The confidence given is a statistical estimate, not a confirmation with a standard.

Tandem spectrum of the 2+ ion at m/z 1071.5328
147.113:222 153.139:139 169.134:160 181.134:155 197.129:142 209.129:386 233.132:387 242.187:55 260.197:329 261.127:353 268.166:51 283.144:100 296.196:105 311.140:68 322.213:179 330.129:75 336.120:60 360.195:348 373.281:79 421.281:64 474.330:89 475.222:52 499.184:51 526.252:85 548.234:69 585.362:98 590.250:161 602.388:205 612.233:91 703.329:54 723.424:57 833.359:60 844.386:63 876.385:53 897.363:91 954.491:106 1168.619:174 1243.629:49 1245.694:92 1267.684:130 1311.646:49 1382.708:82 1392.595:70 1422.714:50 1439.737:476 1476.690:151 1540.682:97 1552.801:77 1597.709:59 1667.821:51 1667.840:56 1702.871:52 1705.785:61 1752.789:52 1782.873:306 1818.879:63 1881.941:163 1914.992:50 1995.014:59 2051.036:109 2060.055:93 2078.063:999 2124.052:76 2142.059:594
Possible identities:
1. M[Oxidation]LVDDIGDVTITNDGATILK + a sodium ion in place of a proton (+21.982 Da) (site open)	probable, 90%
Protein match: T-complex protein 1 subunit alpha (Tcp1, P11983); Protein positions: 44-63; Observed mass: 2141.051 Da
Marked peaks: 147.113 -> y1+, 197.129 -> b2-CH4SO+, 233.132 -> a2+, 242.187 -> y2-H2O+, 260.197 -> y2+, 261.127 -> b2+, 296.196 -> b3-CH4SO+, 330.129 -> internal VDD, 360.195 -> b3+, 373.281 -> y3+, 474.330 -> y4+, 475.222 -> b4+, 526.252 -> b5-CH4SO+, 585.362 -> y6-NH3+, 590.250 -> b5+, 602.388 -> y6+, 703.329 -> b6+, 897.363 -> b8+, 1245.694 -> y12+, 1382.708 -> y13+, 1422.714 -> y14-NH3+, 1439.737 -> y14+, 1476.690 -> b14-CH4SO+, 1540.682 -> b14+, 1597.709 -> b15+, 1667.840 -> y16+, 1705.785 -> b17-CH4SO+, 1782.873 -> y17+, 1818.879 -> b18-CH4SO+, 1881.941 -> y18+, 1995.014 -> y19+, 2142.059 -> p+

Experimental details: This one is from Mus musculus. Experimental condition: material: testis; genotype: wild type; extract: PDCD5 immunoprecipitate. Digestion protease: trypsin. The measurements were made on Q Exactive Plus. Multiply charged fragments may be listed at their singly charged m/z, since the data were charge-deconvoluted.